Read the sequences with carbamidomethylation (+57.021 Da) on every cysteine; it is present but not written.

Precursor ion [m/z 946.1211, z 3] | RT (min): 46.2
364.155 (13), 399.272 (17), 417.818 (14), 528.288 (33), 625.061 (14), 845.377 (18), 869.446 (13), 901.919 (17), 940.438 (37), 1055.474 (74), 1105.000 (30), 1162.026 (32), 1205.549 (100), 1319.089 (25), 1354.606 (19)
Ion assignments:
y4	528.288
y15++	845.377
y16++	901.919
y18++	1055.474
y19++	1105.000
y20++	1162.026
y21++	1205.549
y23++	1319.089
y24++	1354.606
b8-H2O	869.446
parent-NH3+++	940.438
Peptide candidates:
- KANISNVCFLSSAGCDLAERDQQPR - 90%
Mods: only the fixed ones
Monoisotopic mass: 2835.3392 Da
Backbone bonds with an ion: 9 of 24
From protein: NmrA-like domain-containing protein (ASPBRDRAFT_208055, A0A1L9UF33)
Taxon: Aspergillus brasiliensis

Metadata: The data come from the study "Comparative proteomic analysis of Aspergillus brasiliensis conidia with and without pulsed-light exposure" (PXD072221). Sample species: Aspergillus brasiliensis CBS 101740. Sample conditions: strain: CBS 101740; material: conidia; treatment: untreated control; dose: 0 J/cm2. Proteins were cut into peptides with trypsin. MS used: Q Exactive HF.